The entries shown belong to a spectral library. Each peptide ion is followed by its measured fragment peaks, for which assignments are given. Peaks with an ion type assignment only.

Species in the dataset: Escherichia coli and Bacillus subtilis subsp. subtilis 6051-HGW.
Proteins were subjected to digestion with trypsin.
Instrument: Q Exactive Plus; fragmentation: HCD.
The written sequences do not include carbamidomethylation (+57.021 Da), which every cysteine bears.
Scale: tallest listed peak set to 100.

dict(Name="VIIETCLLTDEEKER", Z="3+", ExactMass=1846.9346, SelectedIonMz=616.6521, mz=[133.042, 175.118, 185.165, 199.180, 213.159, 215.139, 227.174, 243.134, 245.077, 246.124, 262.085, 274.119, 304.159, 373.117, 375.170, 391.127, 432.255, 504.211, 561.299, 566.794, 646.814, 688.329, 690.341, 697.334, 752.848, 761.852, 805.371, 809.393, 818.395, 906.416, 1019.499, 1132.584, 1292.612, 1393.675], rel_int=[2.9, 11.2, 100.0, 6.2, 46.2, 18.7, 2.8, 19.2, 2.6, 27.4, 10.6, 15.1, 3.5, 11.7, 12.4, 3.1, 4.3, 10.0, 3.2, 2.8, 13.5, 10.5, 13.6, 43.8, 14.0, 24.0, 16.4, 13.9, 63.4, 51.9, 52.7, 15.0, 12.1, 11.7], label=["imm(C(cam))", "y1", "a2", "int II-CO", "b2", "int LT", "int II", "int IE", "int DE", "int CL-CO", "int TC", "int CL", "y2", "int ETC-H2O", "int TCL", "int ETC", "y3", "int IETC", "y4", "y9++", "y10++", "y11-H2O++", "y5", "y11++", "y12-H2O++", "y12++", "y6", "y13-H2O++", "y13++", "y7", "y8", "y9", "y10", "y11"])
Probability correct: 0.99